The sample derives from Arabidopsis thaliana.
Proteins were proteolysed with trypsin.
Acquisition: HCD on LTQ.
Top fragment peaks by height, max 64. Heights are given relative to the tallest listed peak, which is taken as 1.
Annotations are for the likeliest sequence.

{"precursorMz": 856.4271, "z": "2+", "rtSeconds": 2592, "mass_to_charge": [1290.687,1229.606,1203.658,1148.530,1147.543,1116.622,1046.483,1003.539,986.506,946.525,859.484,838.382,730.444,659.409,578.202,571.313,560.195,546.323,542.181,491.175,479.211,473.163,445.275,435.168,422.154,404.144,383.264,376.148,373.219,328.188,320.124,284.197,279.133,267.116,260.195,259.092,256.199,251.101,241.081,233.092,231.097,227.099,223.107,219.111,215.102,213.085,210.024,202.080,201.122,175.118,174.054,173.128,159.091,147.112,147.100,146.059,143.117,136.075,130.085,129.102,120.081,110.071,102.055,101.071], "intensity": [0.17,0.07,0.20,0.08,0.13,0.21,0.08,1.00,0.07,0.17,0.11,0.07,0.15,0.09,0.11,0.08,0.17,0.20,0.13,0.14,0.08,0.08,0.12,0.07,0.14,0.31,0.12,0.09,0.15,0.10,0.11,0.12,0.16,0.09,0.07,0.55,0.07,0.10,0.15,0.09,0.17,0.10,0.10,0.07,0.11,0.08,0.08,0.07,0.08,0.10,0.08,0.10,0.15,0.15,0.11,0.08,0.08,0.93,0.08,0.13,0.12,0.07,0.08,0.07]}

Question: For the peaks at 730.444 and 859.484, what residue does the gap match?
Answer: Measured gap 129.040 versus residue mass 129.043: a match to glutamate (E).

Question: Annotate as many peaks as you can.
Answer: {"y1": 147.11, "y2": 260.20, "y4": 445.28, "y5": 546.32, "y6": 659.41, "y7": 730.44, "y8": 859.48, "y9": 946.53, "y10": 1003.54, "y11": 1116.62, "y12": 1203.66, "y13": 1290.69, "b2": 259.09, "b3": 422.15, "y1-H2O": 129.10, "y1-NH3": 130.09, "y10-NH3": 986.51, "b2-H2O": 241.08, "b3-H2O": 404.14, "b4-H2O": 491.18, "b5-H2O": 578.20, "a1": 102.06, "a2": 231.10, "SI-CO internal": 173.13, "SI internal": 201.12, "YS-CO internal": 223.11, "YS-H2O internal": 233.09, "YS internal": 251.10, "imm(Y)": 136.08}

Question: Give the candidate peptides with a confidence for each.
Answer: EEYSSIGSEALTNALK [near certain]

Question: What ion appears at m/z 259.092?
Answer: The signal at m/z 259.092 corresponds to b2, namely the first 2 residues (EE), charge 1+.